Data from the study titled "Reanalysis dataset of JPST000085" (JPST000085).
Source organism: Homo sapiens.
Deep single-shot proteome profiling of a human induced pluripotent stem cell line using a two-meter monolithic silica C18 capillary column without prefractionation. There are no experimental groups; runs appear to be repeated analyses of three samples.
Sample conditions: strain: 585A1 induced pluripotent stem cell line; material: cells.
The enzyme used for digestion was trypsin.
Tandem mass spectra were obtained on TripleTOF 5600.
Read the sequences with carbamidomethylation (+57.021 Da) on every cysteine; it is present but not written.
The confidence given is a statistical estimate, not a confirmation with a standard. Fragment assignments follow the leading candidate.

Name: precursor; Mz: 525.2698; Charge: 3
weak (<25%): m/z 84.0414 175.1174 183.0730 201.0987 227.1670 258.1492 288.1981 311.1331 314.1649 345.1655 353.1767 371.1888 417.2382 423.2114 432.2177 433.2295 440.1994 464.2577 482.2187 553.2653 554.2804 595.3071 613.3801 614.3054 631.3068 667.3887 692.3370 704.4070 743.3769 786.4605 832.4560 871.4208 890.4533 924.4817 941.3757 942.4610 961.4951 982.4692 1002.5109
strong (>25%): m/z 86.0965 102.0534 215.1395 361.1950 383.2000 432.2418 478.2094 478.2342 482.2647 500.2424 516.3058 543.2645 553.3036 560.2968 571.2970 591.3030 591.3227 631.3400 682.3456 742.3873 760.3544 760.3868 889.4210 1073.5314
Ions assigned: 86.0965 L/I immonium | 102.0534 a1 | 175.1174 y1 | 215.1395 a2 | 353.1767 b3-H2O | 371.1888 b3 | 478.2342 y4 | 482.2187 b4-H2O | 500.2424 b4 | 591.3030 y5 | 595.3071 b5-H2O | 704.4070 y6 | 832.4560 y7 | 961.4951 y8
Proposed sequence: EIQELEQLLSSER
Assignment confidence: very high
Mods: none
Molecular formula: C66H112N18O26
Calculated monoisotopic mass: 1572.7995 Da
Error: -7.6 ppm
Explained intensity: 25%
Bond coverage: 8 of 12
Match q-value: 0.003
Source protein: Centromere protein F (CENPF, P49454)
Protein positions: 1580-1592
Taxon: Homo sapiens
Order taken from the database: E1-Q3, S10-E12